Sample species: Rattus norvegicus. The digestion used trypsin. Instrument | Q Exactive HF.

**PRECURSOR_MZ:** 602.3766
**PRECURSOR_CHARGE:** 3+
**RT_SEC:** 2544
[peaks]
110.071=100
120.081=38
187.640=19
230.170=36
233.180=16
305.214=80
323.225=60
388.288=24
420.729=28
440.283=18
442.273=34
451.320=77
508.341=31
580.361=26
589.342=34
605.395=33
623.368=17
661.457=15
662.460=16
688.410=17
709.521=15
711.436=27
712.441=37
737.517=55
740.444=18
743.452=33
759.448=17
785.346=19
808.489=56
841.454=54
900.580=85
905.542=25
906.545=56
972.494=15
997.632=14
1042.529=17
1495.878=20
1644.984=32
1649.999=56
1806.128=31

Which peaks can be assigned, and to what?
305.214 [intact tag], 451.320 [y1], 709.521 [a1], 711.436 [y3], 737.517 [b1], 808.489 [y4], 900.580 [b2], 905.542 [y5], 997.632 [b3]

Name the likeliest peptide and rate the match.
[TMTpro]-K[TMTpro]YPPPYK[TMTpro], probability 99%

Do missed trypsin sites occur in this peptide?
1 skipped, after K1.